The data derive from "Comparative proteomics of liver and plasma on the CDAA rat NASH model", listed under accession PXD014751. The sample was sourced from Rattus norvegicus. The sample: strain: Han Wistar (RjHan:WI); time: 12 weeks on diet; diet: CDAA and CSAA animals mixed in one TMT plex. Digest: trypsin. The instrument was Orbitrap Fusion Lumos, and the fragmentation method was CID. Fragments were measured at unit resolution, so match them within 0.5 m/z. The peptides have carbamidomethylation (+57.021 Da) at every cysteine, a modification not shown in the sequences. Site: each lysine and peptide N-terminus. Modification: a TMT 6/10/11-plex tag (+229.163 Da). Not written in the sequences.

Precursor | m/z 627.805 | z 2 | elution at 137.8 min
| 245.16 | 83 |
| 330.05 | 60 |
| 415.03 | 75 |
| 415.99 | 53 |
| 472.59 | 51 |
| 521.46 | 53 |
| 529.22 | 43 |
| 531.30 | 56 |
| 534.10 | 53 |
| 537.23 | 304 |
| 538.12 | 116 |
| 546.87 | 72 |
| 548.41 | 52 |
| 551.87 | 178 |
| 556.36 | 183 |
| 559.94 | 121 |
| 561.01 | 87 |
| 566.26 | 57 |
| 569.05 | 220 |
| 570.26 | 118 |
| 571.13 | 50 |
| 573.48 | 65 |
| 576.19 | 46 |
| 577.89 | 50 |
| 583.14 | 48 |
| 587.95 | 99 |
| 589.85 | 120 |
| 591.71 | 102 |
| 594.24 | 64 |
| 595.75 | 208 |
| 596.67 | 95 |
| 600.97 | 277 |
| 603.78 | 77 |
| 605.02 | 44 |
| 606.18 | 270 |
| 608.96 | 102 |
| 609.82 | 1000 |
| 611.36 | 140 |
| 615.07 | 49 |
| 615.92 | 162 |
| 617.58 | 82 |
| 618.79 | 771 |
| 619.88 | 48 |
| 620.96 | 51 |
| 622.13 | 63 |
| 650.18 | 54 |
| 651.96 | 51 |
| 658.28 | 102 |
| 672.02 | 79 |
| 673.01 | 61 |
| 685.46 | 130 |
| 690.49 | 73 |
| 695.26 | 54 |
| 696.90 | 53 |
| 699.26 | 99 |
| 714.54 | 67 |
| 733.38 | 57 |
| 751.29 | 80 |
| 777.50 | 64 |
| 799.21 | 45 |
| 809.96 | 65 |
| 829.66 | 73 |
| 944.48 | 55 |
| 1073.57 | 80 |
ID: NVLEGSDEY
Match probability: 0.99
Competing matches: none in contention
Chemical formula: C51[13C]4H84N11[15N]O21; Theoretical neutral mass: 1253.5979 Da; Share of listed intensity explained: 19%; Bond coverage: 5 of 8; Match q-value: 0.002; Peptide ends: one end was not made by the enzyme; Stretches of unproven order: N1-L3, G5-S6
Peaks accounted for:
| 245.16 | 83 | <none>
| 330.05 | 60 | <none>
| 415.03 | 75 | <none>
| 415.99 | 53 | <none>
| 472.59 | 51 | <none>
| 521.46 | 53 | <none>
| 529.22 | 43 | <none>
| 531.30 | 56 | <none>
| 534.10 | 53 | <none>
| 537.23 | 304 | <none>
| 538.12 | 116 | <none>
| 546.87 | 72 | <none>
| 548.41 | 52 | <none>
| 551.87 | 178 | <none>
| 556.36 | 183 | <b3>
| 559.94 | 121 | <none>
| 561.01 | 87 | <none>
| 566.26 | 57 | <none>
| 569.05 | 220 | <none>
| 570.26 | 118 | <none>
| 571.13 | 50 | <none>
| 573.48 | 65 | <none>
| 576.19 | 46 | <none>
| 577.89 | 50 | <none>
| 583.14 | 48 | <none>
| 587.95 | 99 | <none>
| 589.85 | 120 | <none>
| 591.71 | 102 | <none>
| 594.24 | 64 | <none>
| 595.75 | 208 | <none>
| 596.67 | 95 | <none>
| 600.97 | 277 | <none>
| 603.78 | 77 | <none>
| 605.02 | 44 | <none>
| 606.18 | 270 | <none>
| 608.96 | 102 | <none>
| 609.82 | 1000 | <none>
| 611.36 | 140 | <none>
| 615.07 | 49 | <none>
| 615.92 | 162 | <none>
| 617.58 | 82 | <none>
| 618.79 | 771 | <parent-H2O^2>
| 619.88 | 48 | <none>
| 620.96 | 51 | <none>
| 622.13 | 63 | <none>
| 650.18 | 54 | <none>
| 651.96 | 51 | <none>
| 658.28 | 102 | <none>
| 672.02 | 79 | <none>
| 673.01 | 61 | <none>
| 685.46 | 130 | <b4>
| 690.49 | 73 | <none>
| 695.26 | 54 | <none>
| 696.90 | 53 | <none>
| 699.26 | 99 | <y6>
| 714.54 | 67 | <none>
| 733.38 | 57 | <none>
| 751.29 | 80 | <none>
| 777.50 | 64 | <none>
| 799.21 | 45 | <none>
| 809.96 | 65 | <none>
| 829.66 | 73 | <b6>
| 944.48 | 55 | <b7>
| 1073.57 | 80 | <b8>